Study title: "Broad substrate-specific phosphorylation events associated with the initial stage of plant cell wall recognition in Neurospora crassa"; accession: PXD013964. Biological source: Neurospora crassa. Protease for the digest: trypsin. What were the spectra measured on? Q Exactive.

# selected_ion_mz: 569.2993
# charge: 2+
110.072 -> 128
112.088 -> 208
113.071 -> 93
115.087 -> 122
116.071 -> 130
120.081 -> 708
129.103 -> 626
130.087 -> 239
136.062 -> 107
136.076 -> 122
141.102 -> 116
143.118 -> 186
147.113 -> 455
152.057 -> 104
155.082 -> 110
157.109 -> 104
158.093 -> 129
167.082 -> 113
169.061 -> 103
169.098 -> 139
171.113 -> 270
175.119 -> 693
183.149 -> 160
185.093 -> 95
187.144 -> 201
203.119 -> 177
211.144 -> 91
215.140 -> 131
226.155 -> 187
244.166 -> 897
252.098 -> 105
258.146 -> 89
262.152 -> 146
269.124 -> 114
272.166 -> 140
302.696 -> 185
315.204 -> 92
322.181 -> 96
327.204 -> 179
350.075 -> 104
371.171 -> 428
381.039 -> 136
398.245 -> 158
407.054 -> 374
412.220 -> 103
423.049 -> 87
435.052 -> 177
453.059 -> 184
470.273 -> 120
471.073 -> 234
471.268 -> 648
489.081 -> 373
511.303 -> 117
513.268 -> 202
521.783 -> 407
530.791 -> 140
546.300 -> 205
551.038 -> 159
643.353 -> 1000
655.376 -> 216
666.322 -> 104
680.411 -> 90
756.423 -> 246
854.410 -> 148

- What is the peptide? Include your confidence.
  LGITSGLAT[Phospho]PK
Confidence in the match: 98%

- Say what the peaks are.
  129.103,y1-H2O
130.087,y1-NH3
143.118,a2
147.113,y1
171.113,b2
226.155,y2-H2O
244.166,y2
258.146,internal SGL
327.204,y3-H3PO4
398.245,y4-H3PO4
655.376,y7-H3PO4
666.322,y6
756.423,y8-H3PO4
854.410,y8

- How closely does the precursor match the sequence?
  The expected m/z is 569.2994, making the error -0.2 ppm.

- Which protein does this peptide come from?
  Nucleoside diphosphatase (NCU08027, Q7SAL4), residues 671 to 681.

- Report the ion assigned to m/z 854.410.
  For m/z 854.410, the assignment is y8: the last 8 residues (TSGLATPK), charge 1+.

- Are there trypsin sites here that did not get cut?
  None.